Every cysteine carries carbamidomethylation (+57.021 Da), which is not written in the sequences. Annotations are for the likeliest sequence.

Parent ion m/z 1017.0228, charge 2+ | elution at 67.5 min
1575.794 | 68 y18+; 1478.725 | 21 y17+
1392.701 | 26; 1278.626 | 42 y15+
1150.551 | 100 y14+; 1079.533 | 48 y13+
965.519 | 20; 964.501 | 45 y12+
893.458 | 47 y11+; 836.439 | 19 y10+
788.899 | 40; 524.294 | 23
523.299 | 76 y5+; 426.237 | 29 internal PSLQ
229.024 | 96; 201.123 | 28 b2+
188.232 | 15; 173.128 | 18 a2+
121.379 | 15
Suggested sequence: SIIGSPSLQADAGGGGAAPGPPR (90%)
PTMs: none; Molecular formula: C86H141N27O30; Calculated monoisotopic mass: 2032.0338 Da; Intensity explained: 70%; Cleavages seen: 10 of 22; Protein: Isoform 2 of Ras/Rap GTPase-activating protein SynGAP (SYNGAP1, Q96PV0-2); Protein positions: 1261-1283; Taxon: Homo sapiens; Precursor neutral mass: 2032.031 Da; Order taken from the database: S1-I2, I3-S5, S7-L8, G14-A18, P19-R23

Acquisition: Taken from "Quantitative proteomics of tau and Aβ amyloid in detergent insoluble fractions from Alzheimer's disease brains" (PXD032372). This one is from Homo sapiens. Conditions of this sample: material: frontal cortex; clinical group: Alzheimer's disease. The enzyme used for digestion was trypsin. Instrument: Orbitrap Eclipse, HCD.